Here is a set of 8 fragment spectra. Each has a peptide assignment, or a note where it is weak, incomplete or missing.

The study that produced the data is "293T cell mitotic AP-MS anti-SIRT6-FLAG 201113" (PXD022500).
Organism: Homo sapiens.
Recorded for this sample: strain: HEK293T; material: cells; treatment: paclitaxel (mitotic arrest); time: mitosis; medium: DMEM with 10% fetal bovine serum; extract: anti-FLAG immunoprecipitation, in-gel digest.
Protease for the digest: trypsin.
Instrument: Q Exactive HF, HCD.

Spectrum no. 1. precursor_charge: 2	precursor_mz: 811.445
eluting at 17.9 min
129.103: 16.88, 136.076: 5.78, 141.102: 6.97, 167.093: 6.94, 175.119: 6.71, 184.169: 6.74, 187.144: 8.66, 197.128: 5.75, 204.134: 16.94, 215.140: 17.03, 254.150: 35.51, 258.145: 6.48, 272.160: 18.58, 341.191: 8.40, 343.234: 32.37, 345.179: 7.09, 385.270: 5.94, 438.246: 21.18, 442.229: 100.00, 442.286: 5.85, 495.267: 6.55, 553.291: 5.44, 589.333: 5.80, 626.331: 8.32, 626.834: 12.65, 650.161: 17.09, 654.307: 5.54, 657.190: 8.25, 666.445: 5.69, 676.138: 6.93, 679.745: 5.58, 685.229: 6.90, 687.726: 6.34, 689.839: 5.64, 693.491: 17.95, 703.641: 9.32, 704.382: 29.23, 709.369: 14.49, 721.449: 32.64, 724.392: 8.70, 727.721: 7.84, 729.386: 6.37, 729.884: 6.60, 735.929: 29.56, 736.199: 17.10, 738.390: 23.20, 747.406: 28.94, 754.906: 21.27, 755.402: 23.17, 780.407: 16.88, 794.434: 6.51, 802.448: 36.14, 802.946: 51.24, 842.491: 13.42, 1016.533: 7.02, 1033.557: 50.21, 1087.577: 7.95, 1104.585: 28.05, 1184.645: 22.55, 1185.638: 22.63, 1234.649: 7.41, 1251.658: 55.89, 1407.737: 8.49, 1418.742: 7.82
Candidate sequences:
* LTGVFAPRPSTGPH[+57.0215]K | likely
Explained peaks:
129.103: 16.88 = y1-H2O, 136.076: 5.78 = ?, 141.102: 6.97 = ?, 167.093: 6.94 = ?, 175.119: 6.71 = ?, 184.169: 6.74 = ?, 187.144: 8.66 = a2, 197.128: 5.75 = b2-H2O, 204.134: 16.94 = ?, 215.140: 17.03 = b2, 254.150: 35.51 = b3-H2O, 258.145: 6.48 = internal TGV, 272.160: 18.58 = b3, 341.191: 8.40 = y2, 343.234: 32.37 = ?, 345.179: 7.09 = ?, 385.270: 5.94 = ?, 438.246: 21.18 = y3, 442.229: 100.00 = ?, 442.286: 5.85 = ?, 495.267: 6.55 = y4, 553.291: 5.44 = ?, 589.333: 5.80 = b6, 626.331: 8.32 = y11++, 626.834: 12.65 = y11++ M+1, 650.161: 17.09 = ?, 654.307: 5.54 = ?, 657.190: 8.25 = ?, 666.445: 5.69 = ?, 676.138: 6.93 = ?, 679.745: 5.58 = ?, 685.229: 6.90 = ?, 687.726: 6.34 = ?, 689.839: 5.64 = ?, 693.491: 17.95 = ?, 703.641: 9.32 = ?, 704.382: 29.23 = y13++, 709.369: 14.49 = ?, 721.449: 32.64 = ?, 724.392: 8.70 = ?, 727.721: 7.84 = ?, 729.386: 6.37 = b14-H2O++, 729.884: 6.60 = b14-NH3++, 735.929: 29.56 = ?, 736.199: 17.10 = ?, 738.390: 23.20 = b14++, 747.406: 28.94 = ?, 754.906: 21.27 = y14++, 755.402: 23.17 = y14++ M+1, 780.407: 16.88 = y7, 794.434: 6.51 = ?, 802.448: 36.14 = parent-H2O++, 802.946: 51.24 = parent-NH3++, 842.491: 13.42 = b8, 1016.533: 7.02 = y9-NH3, 1033.557: 50.21 = y9, 1087.577: 7.95 = y10-NH3, 1104.585: 28.05 = y10, 1184.645: 22.55 = b12, 1185.638: 22.63 = b12 M+1, 1234.649: 7.41 = y11-NH3, 1251.658: 55.89 = y11, 1407.737: 8.49 = y13, 1418.742: 7.82 = ?

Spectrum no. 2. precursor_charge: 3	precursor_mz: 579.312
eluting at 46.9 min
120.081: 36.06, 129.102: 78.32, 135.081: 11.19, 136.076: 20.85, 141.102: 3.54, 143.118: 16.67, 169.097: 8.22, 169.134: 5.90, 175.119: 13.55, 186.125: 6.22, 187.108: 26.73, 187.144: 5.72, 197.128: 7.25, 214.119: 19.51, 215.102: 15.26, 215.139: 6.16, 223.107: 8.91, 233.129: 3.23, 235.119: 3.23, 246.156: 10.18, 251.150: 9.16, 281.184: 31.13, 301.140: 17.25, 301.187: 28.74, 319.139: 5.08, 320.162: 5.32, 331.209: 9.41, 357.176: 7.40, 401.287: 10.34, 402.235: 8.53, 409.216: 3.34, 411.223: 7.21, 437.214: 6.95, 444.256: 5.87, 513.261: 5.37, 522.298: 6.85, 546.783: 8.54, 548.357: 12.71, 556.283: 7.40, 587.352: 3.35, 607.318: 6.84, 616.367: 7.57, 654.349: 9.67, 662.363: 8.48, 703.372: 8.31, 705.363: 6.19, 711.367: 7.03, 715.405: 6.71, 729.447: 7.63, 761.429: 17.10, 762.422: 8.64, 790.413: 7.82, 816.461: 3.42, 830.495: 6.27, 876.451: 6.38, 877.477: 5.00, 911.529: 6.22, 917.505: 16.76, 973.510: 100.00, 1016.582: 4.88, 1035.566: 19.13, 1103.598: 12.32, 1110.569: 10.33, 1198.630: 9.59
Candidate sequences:
* [+57.0215]-VGLADLHPDVFATAPR | likely
Explained peaks:
120.081: 36.06 = immonium F, 129.102: 78.32 = a1, 135.081: 11.19 = ?, 136.076: 20.85 = ?, 141.102: 3.54 = internal AP-CO, 143.118: 16.67 = ?, 169.097: 8.22 = internal AP, 169.134: 5.90 = ?, 175.119: 13.55 = y1, 186.125: 6.22 = a2, 187.108: 26.73 = internal DV-CO, 187.144: 5.72 = ?, 197.128: 7.25 = ?, 214.119: 19.51 = b2, 215.102: 15.26 = internal DV, 215.139: 6.16 = ?, 223.107: 8.91 = ?, 233.129: 3.23 = ?, 235.119: 3.23 = internal HP, 246.156: 10.18 = ?, 251.150: 9.16 = internal LH, 281.184: 31.13 = ?, 301.140: 17.25 = ?, 301.187: 28.74 = ?, 319.139: 5.08 = ?, 320.162: 5.32 = internal FAT, 331.209: 9.41 = ?, 357.176: 7.40 = internal GLAD, 401.287: 10.34 = ?, 402.235: 8.53 = ?, 409.216: 3.34 = ?, 411.223: 7.21 = ?, 437.214: 6.95 = internal ADLH, 444.256: 5.87 = y4, 513.261: 5.37 = b5, 522.298: 6.85 = ?, 546.783: 8.54 = y10-H2O++, 548.357: 12.71 = ?, 556.283: 7.40 = ?, 587.352: 3.35 = ?, 607.318: 6.84 = ?, 616.367: 7.57 = ?, 654.349: 9.67 = ?, 662.363: 8.48 = y6, 703.372: 8.31 = ?, 705.363: 6.19 = y13++, 711.367: 7.03 = ?, 715.405: 6.71 = ?, 729.447: 7.63 = ?, 761.429: 17.10 = y7, 762.422: 8.64 = ?, 790.413: 7.82 = y15++, 816.461: 3.42 = ?, 830.495: 6.27 = ?, 876.451: 6.38 = y8, 877.477: 5.00 = ?, 911.529: 6.22 = ?, 917.505: 16.76 = ?, 973.510: 100.00 = y9, 1016.582: 4.88 = ?, 1035.566: 19.13 = ?, 1103.598: 12.32 = ?, 1110.569: 10.33 = y10, 1198.630: 9.59 = ?

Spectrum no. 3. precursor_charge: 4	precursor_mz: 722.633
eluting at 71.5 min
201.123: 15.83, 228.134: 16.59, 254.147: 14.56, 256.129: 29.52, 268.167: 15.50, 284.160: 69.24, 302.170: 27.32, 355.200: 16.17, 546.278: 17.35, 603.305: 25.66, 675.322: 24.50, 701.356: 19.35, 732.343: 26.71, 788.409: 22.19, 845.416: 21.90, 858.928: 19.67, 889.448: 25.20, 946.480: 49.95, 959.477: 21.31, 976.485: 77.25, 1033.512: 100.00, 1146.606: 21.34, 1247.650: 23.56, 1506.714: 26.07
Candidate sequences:
* TSIIATISPASLNLEETLSTLEYAH[+57.0215]R | unlikely
* TSIIATISPASLNLEETLSTLE[+57.0215]YAHR | unlikely
Same sequence; the site is what is uncertain.
Explained peaks (first sequence):
201.123: 15.83 = internal SI, 228.134: 16.59 = internal LN, 254.147: 14.56 = ?, 256.129: 29.52 = internal SPA, 268.167: 15.50 = ?, 284.160: 69.24 = b3-H2O, 302.170: 27.32 = b3, 355.200: 16.17 = ?, 546.278: 17.35 = ?, 603.305: 25.66 = y4, 675.322: 24.50 = ?, 701.356: 19.35 = ?, 732.343: 26.71 = y5, 788.409: 22.19 = ?, 845.416: 21.90 = y6, 858.928: 19.67 = ?, 889.448: 25.20 = ?, 946.480: 49.95 = y7, 959.477: 21.31 = ?, 976.485: 77.25 = ?, 1033.512: 100.00 = y8, 1146.606: 21.34 = y9, 1247.650: 23.56 = y10, 1506.714: 26.07 = ?

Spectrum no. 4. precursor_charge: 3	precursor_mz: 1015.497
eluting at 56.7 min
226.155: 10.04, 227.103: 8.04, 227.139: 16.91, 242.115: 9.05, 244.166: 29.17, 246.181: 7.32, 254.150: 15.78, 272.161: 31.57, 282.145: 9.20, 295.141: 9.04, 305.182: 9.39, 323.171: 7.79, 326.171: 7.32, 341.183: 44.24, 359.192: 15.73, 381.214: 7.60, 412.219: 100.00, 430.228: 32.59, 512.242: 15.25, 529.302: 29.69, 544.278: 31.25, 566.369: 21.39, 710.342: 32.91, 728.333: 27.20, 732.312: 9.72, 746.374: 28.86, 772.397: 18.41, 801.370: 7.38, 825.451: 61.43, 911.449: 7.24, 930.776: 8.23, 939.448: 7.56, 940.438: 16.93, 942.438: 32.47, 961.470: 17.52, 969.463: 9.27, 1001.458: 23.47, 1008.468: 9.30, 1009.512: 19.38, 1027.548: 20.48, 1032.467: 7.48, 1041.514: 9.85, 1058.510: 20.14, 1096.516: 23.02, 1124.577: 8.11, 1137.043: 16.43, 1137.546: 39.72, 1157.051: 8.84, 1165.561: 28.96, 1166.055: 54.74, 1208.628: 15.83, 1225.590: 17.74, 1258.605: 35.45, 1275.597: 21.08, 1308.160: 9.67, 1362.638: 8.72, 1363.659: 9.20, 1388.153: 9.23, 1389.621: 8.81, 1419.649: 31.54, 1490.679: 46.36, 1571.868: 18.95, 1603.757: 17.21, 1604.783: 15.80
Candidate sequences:
* [+57.0215]-ITSAVWGPLGEC[+57.0215]IIAGHESGELNQYSAK | likely
Explained peaks:
226.155: 10.04 = ?, 227.103: 8.04 = ?, 227.139: 16.91 = ?, 242.115: 9.05 = ?, 244.166: 29.17 = a2, 246.181: 7.32 = ?, 254.150: 15.78 = b2-H2O, 272.161: 31.57 = b2, 282.145: 9.20 = ?, 295.141: 9.04 = ?, 305.182: 9.39 = y3, 323.171: 7.79 = ?, 326.171: 7.32 = ?, 341.183: 44.24 = b3-H2O, 359.192: 15.73 = b3, 381.214: 7.60 = ?, 412.219: 100.00 = y7++, 430.228: 32.59 = b4, 512.242: 15.25 = ?, 529.302: 29.69 = b5, 544.278: 31.25 = ?, 566.369: 21.39 = ?, 710.342: 32.91 = y6, 728.333: 27.20 = ?, 732.312: 9.72 = ?, 746.374: 28.86 = ?, 772.397: 18.41 = b7, 801.370: 7.38 = ?, 825.451: 61.43 = ?, 911.449: 7.24 = ?, 930.776: 8.23 = ?, 939.448: 7.56 = ?, 940.438: 16.93 = ?, 942.438: 32.47 = ?, 961.470: 17.52 = ?, 969.463: 9.27 = ?, 1001.458: 23.47 = ?, 1008.468: 9.30 = ?, 1009.512: 19.38 = y9, 1027.548: 20.48 = ?, 1032.467: 7.48 = ?, 1041.514: 9.85 = ?, 1058.510: 20.14 = ?, 1096.516: 23.02 = y10, 1124.577: 8.11 = ?, 1137.043: 16.43 = y21++, 1137.546: 39.72 = y21++ M+1, 1157.051: 8.84 = y22-NH3++, 1165.561: 28.96 = y22++, 1166.055: 54.74 = y22++ M+1, 1208.628: 15.83 = ?, 1225.590: 17.74 = y11, 1258.605: 35.45 = y23++, 1275.597: 21.08 = ?, 1308.160: 9.67 = ?, 1362.638: 8.72 = y12, 1363.659: 9.20 = ?, 1388.153: 9.23 = ?, 1389.621: 8.81 = ?, 1419.649: 31.54 = y13, 1490.679: 46.36 = y14, 1571.868: 18.95 = ?, 1603.757: 17.21 = y15, 1604.783: 15.80 = ?

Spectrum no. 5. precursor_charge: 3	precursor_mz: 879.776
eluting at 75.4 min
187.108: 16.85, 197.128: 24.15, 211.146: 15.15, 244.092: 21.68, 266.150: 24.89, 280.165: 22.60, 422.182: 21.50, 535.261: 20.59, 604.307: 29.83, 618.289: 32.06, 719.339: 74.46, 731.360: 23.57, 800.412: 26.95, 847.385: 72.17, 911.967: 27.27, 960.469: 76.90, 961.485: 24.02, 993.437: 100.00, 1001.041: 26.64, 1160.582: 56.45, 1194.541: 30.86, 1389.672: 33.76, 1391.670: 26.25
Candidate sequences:
* NDFQLIGIQDGYLSLLQDSGE[+57.0215]VR | unlikely
Explained peaks:
187.108: 16.85 = ?, 197.128: 24.15 = ?, 211.146: 15.15 = ?, 244.092: 21.68 = internal QD, 266.150: 24.89 = ?, 280.165: 22.60 = ?, 422.182: 21.50 = ?, 535.261: 20.59 = ?, 604.307: 29.83 = y5, 618.289: 32.06 = b5, 719.339: 74.46 = y6, 731.360: 23.57 = b6, 800.412: 26.95 = ?, 847.385: 72.17 = y7, 911.967: 27.27 = ?, 960.469: 76.90 = y8, 961.485: 24.02 = ?, 993.437: 100.00 = ?, 1001.041: 26.64 = ?, 1160.582: 56.45 = y10, 1194.541: 30.86 = ?, 1389.672: 33.76 = ?, 1391.670: 26.25 = ?

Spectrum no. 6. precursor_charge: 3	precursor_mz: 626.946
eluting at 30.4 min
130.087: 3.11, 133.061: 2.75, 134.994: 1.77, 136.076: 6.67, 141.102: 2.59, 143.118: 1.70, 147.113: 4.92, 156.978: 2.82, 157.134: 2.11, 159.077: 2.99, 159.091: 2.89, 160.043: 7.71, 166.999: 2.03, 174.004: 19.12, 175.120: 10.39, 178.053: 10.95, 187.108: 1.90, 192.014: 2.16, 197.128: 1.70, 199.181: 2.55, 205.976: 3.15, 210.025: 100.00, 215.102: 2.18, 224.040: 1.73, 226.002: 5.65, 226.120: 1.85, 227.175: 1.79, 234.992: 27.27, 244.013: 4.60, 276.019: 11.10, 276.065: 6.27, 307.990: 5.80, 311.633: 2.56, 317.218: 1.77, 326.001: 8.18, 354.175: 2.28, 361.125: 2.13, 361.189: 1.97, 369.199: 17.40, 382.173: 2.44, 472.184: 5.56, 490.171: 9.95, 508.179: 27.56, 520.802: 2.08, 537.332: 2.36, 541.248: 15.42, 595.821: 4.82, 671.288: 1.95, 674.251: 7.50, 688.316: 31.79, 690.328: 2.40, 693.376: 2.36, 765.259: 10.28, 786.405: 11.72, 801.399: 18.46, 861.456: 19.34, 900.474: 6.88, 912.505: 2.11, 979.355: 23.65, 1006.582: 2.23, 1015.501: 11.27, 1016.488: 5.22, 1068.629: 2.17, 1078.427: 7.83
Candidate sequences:
* HD[-18.0106]GSEPC[+57.0215]VDVLFGDGHR | likely
* HDGS[-18.0106]EPC[+57.0215]VDVLFGDGHR | unlikely
Same sequence; the site is what is uncertain.
Explained peaks (first sequence):
130.087: 3.11 = ?, 133.061: 2.75 = ?, 134.994: 1.77 = ?, 136.076: 6.67 = ?, 141.102: 2.59 = ?, 143.118: 1.70 = ?, 147.113: 4.92 = ?, 156.978: 2.82 = ?, 157.134: 2.11 = ?, 159.077: 2.99 = ?, 159.091: 2.89 = ?, 160.043: 7.71 = ?, 166.999: 2.03 = ?, 174.004: 19.12 = ?, 175.120: 10.39 = y1, 178.053: 10.95 = ?, 187.108: 1.90 = ?, 192.014: 2.16 = ?, 197.128: 1.70 = ?, 199.181: 2.55 = ?, 205.976: 3.15 = ?, 210.025: 100.00 = ?, 215.102: 2.18 = ?, 224.040: 1.73 = ?, 226.002: 5.65 = ?, 226.120: 1.85 = ?, 227.175: 1.79 = ?, 234.992: 27.27 = ?, 244.013: 4.60 = ?, 276.019: 11.10 = ?, 276.065: 6.27 = ?, 307.990: 5.80 = ?, 311.633: 2.56 = ?, 317.218: 1.77 = ?, 326.001: 8.18 = ?, 354.175: 2.28 = ?, 361.125: 2.13 = b4-H2O, 361.189: 1.97 = ?, 369.199: 17.40 = y3, 382.173: 2.44 = ?, 472.184: 5.56 = internal PC[+57.0215]VD, 490.171: 9.95 = b5-H2O, 508.179: 27.56 = b5, 520.802: 2.08 = ?, 537.332: 2.36 = ?, 541.248: 15.42 = y5, 595.821: 4.82 = ?, 671.288: 1.95 = y6-NH3, 674.251: 7.50 = ?, 688.316: 31.79 = y6, 690.328: 2.40 = ?, 693.376: 2.36 = ?, 765.259: 10.28 = b7, 786.405: 11.72 = ?, 801.399: 18.46 = y7, 861.456: 19.34 = ?, 900.474: 6.88 = y8, 912.505: 2.11 = ?, 979.355: 23.65 = b9, 1006.582: 2.23 = ?, 1015.501: 11.27 = y9, 1016.488: 5.22 = ?, 1068.629: 2.17 = ?, 1078.427: 7.83 = b10

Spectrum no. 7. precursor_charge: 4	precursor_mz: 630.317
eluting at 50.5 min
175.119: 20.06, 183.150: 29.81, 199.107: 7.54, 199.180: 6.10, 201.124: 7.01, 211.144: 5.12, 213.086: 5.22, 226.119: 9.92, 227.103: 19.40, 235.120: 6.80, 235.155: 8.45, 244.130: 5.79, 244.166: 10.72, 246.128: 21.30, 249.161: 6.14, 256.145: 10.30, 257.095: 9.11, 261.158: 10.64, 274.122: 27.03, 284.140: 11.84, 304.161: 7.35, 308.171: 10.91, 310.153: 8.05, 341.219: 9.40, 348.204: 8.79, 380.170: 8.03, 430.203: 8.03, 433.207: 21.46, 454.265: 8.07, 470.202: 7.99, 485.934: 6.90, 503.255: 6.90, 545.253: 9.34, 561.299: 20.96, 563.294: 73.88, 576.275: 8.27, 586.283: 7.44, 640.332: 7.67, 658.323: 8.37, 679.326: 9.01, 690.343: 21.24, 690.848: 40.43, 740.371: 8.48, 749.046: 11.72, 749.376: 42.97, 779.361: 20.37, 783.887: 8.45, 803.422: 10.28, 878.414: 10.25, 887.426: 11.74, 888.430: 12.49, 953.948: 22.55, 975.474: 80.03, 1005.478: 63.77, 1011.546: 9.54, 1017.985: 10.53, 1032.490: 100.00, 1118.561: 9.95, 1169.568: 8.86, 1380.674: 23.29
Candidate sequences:
* LC[+57.0215]PLKDEPWPIH[+57.0215]PWEPGSFR | unlikely
Explained peaks:
175.119: 20.06 = y1, 183.150: 29.81 = ?, 199.107: 7.54 = ?, 199.180: 6.10 = ?, 201.124: 7.01 = ?, 211.144: 5.12 = ?, 213.086: 5.22 = ?, 226.119: 9.92 = ?, 227.103: 19.40 = ?, 235.120: 6.80 = ?, 235.155: 8.45 = ?, 244.130: 5.79 = ?, 244.166: 10.72 = ?, 246.128: 21.30 = a2, 249.161: 6.14 = ?, 256.145: 10.30 = ?, 257.095: 9.11 = ?, 261.158: 10.64 = ?, 274.122: 27.03 = b2, 284.140: 11.84 = ?, 304.161: 7.35 = ?, 308.171: 10.91 = ?, 310.153: 8.05 = ?, 341.219: 9.40 = ?, 348.204: 8.79 = ?, 380.170: 8.03 = ?, 430.203: 8.03 = ?, 433.207: 21.46 = ?, 454.265: 8.07 = internal PLKD, 470.202: 7.99 = internal WEPG, 485.934: 6.90 = ?, 503.255: 6.90 = ?, 545.253: 9.34 = ?, 561.299: 20.96 = ?, 563.294: 73.88 = y5, 576.275: 8.27 = y9-H2O++, 586.283: 7.44 = ?, 640.332: 7.67 = ?, 658.323: 8.37 = ?, 679.326: 9.01 = ?, 690.343: 21.24 = y11++, 690.848: 40.43 = ?, 740.371: 8.48 = ?, 749.046: 11.72 = y18+++, 749.376: 42.97 = ?, 779.361: 20.37 = ?, 783.887: 8.45 = ?, 803.422: 10.28 = ?, 878.414: 10.25 = y7, 887.426: 11.74 = y14-H2O++, 888.430: 12.49 = ?, 953.948: 22.55 = y15++, 975.474: 80.03 = y8, 1005.478: 63.77 = ?, 1011.546: 9.54 = ?, 1017.985: 10.53 = y16++, 1032.490: 100.00 = ?, 1118.561: 9.95 = ?, 1169.568: 8.86 = ?, 1380.674: 23.29 = ?

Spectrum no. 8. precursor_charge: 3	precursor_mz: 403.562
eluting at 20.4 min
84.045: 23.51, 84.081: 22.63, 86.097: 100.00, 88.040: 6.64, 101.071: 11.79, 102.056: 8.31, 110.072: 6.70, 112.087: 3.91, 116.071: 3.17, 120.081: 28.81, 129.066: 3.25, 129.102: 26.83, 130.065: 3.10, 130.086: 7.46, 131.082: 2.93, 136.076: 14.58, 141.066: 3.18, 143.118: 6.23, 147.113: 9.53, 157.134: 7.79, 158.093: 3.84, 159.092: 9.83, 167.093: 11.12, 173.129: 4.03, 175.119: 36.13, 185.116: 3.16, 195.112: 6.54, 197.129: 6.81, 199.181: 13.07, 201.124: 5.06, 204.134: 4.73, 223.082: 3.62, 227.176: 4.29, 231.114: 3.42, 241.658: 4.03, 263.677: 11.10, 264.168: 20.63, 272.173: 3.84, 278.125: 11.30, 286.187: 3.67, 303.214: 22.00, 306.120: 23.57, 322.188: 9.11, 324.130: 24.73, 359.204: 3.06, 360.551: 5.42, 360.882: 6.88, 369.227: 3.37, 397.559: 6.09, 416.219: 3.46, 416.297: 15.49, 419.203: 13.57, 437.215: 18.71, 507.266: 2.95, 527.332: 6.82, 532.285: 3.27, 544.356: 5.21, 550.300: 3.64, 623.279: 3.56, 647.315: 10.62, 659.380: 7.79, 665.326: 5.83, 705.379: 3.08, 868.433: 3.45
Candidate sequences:
* EH[+57.0215]LLDQLKR | possible
* [+57.0215]-EHLLDQLKR | unlikely
* E[+57.0215]HLLDQLKR | unlikely
Same sequence; the site is what is uncertain.
Explained peaks (first sequence):
84.045: 23.51 = immonium E-H2O, 84.081: 22.63 = immonium K-NH3, 86.097: 100.00 = immonium L/I, 88.040: 6.64 = immonium D, 101.071: 11.79 = immonium Q, 102.056: 8.31 = a1, 110.072: 6.70 = immonium H, 112.087: 3.91 = immonium R-NH3, 116.071: 3.17 = ?, 120.081: 28.81 = ?, 129.066: 3.25 = ?, 129.102: 26.83 = ?, 130.065: 3.10 = ?, 130.086: 7.46 = ?, 131.082: 2.93 = ?, 136.076: 14.58 = ?, 141.066: 3.18 = ?, 143.118: 6.23 = ?, 147.113: 9.53 = ?, 157.134: 7.79 = ?, 158.093: 3.84 = y1-NH3, 159.092: 9.83 = ?, 167.093: 11.12 = ?, 173.129: 4.03 = ?, 175.119: 36.13 = y1, 185.116: 3.16 = ?, 195.112: 6.54 = ?, 197.129: 6.81 = ?, 199.181: 13.07 = internal LL-CO, 201.124: 5.06 = ?, 204.134: 4.73 = ?, 223.082: 3.62 = ?, 227.176: 4.29 = internal LL, 231.114: 3.42 = ?, 241.658: 4.03 = ?, 263.677: 11.10 = ?, 264.168: 20.63 = y4-NH3++, 272.173: 3.84 = ?, 278.125: 11.30 = ?, 286.187: 3.67 = y2-NH3, 303.214: 22.00 = y2, 306.120: 23.57 = b2-H2O, 322.188: 9.11 = ?, 324.130: 24.73 = b2, 359.204: 3.06 = ?, 360.551: 5.42 = y8+++, 360.882: 6.88 = y8+++ M+1, 369.227: 3.37 = ?, 397.559: 6.09 = parent-H2O+++, 416.219: 3.46 = ?, 416.297: 15.49 = y3, 419.203: 13.57 = b3-H2O, 437.215: 18.71 = b3, 507.266: 2.95 = ?, 527.332: 6.82 = y4-NH3, 532.285: 3.27 = b4-H2O, 544.356: 5.21 = y4, 550.300: 3.64 = b4, 623.279: 3.56 = ?, 647.315: 10.62 = b5-H2O, 659.380: 7.79 = y5, 665.326: 5.83 = b5, 705.379: 3.08 = ?, 868.433: 3.45 = ?